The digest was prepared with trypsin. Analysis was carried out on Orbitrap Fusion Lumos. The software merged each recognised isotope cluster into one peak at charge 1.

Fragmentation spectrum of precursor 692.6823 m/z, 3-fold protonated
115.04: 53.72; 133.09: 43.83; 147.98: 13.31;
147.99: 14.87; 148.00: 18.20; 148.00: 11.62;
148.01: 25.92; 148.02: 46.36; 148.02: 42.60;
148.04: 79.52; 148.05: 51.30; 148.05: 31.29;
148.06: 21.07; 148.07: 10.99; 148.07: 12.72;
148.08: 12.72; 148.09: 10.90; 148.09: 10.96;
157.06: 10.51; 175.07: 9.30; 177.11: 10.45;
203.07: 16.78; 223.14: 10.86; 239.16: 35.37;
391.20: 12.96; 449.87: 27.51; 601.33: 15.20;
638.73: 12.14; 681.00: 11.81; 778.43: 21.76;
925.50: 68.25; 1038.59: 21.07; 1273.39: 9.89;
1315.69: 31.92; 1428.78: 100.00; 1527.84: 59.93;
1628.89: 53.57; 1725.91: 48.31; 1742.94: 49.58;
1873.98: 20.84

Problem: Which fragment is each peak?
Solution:
  778.43 y7
  925.50 y8 +F
  1038.59 y9 +I
  601.33 y10++ +Y
  1315.69 y11 +N
  1428.78 y12 +L
  1527.84 y13 +V
  1628.89 y14 +T
  1742.94 y15 +N
  1873.98 y16 +M
  203.07 b2 +SD
  1725.91 y15-NH3
  175.07 a2
  391.20 internal LNY

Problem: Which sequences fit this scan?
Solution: SDMNTVLNYIFSHAQVTK[+8.0142]
Assignment confidence: 0.99

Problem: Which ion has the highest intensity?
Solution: You are looking at y12 at m/z 1428.78, which corresponds to the last 12 residues (LNYIFSHAQVTK), charge 1+.

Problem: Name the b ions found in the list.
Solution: b2.

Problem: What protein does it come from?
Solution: Acetyl-CoA carboxylase 1 (ACACA, Q13085), residues 1019 to 1036.